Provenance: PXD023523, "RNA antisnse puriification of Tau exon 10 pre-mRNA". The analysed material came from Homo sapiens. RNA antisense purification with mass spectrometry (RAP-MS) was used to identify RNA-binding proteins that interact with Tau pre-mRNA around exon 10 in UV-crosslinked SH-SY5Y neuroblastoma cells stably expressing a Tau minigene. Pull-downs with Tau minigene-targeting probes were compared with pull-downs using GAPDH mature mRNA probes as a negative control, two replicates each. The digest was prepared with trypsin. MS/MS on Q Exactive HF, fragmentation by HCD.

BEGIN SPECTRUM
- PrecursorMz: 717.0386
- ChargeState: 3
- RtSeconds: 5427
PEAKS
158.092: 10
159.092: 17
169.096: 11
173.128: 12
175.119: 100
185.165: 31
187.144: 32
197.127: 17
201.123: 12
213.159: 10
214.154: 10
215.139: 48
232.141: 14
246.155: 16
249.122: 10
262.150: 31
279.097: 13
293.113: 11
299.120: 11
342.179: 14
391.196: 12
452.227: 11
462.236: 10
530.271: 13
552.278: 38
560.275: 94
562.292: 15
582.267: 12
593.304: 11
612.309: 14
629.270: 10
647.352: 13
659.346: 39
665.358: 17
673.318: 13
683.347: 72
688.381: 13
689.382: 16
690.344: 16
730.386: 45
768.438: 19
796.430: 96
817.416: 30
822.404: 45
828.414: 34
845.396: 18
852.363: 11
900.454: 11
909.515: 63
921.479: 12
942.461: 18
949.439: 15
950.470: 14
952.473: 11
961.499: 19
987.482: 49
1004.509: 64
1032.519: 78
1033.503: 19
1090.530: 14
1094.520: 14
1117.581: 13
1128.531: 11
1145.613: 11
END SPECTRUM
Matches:
  MRIESLSSQLSNLQK[+43.0058]ESR [0.90]
Modifications: carbamylation on K15
Chemical formula: C87H153N29O32S
Theoretical neutral mass: 2148.0957 Da
Error: -0.8 ppm
Explained intensity: 33%
Protein match: Lamin-B1 (LMNB1, P20700)
Measured neutral mass: 2148.094 Da
Residues the ladder does not order: M1-I3, S5-L6, S8-Q9, S11-L13
Peaks accounted for: y1 at 175.119 | b9 at 1032.519 | y8 at 1004.509 | y8-17 at 987.482 | b6 at 730.386 | y2 at 262.150 | b7 at 817.416 | y5 at 690.344 | y4 at 562.292 | b4 at 530.271 | y9 at 1117.581 | y5-17 at 673.318 | y3 at 391.196 | b3^2+ at 201.123 | b10 at 1145.613 | y7-17 at 900.454 | y1-17 at 158.092